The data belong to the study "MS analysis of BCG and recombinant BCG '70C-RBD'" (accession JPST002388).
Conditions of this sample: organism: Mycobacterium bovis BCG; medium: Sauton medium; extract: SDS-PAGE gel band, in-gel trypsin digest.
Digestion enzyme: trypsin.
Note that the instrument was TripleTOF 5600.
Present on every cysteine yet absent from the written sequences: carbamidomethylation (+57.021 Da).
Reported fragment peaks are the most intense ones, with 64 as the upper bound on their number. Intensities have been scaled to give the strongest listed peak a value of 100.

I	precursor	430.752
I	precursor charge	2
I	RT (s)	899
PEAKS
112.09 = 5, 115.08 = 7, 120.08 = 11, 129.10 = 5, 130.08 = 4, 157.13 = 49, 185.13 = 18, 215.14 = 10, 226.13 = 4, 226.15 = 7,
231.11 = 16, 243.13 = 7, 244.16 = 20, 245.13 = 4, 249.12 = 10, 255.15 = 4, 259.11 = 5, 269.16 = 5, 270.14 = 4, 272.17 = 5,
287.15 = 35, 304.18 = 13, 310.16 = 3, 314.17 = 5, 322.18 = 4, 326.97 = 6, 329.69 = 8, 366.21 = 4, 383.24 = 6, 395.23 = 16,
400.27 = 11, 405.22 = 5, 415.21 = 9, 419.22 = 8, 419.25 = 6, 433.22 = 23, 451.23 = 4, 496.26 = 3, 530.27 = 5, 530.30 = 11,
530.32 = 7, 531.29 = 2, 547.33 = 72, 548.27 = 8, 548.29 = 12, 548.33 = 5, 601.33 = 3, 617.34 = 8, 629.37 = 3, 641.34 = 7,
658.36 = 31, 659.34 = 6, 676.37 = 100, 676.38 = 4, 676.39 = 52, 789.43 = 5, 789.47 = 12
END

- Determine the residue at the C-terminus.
  The residue is lysine (K).

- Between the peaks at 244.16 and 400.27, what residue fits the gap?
  The interval measures 156.11 and matches arginine (R), residue mass 156.10.

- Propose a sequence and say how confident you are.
  ALEFRPK (99%)

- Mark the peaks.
  244.16 y2, 400.27 y3, 547.33 y4, 676.38 y5, 789.47 y6, 395.23 y6 2+, 185.13 b2, 314.17 b3, 617.34 b5, 129.10 y1-H2O, 130.08 y1-NH3, 226.15 y2-H2O, 383.24 y3-NH3, 530.32 y4-NH3, 658.36 y5-H2O, 659.34 y5-NH3, 329.69 y5-H2O 2+, 157.13 a2, 415.21 internal-EFR-H2O, 433.22 internal-EFR, 530.27 internal-EFRP, 112.09 immonium R-NH3, 120.08 immonium F, 548.33 y4 isotope

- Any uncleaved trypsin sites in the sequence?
  None were missed.

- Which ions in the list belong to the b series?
  b2, b3 and b5.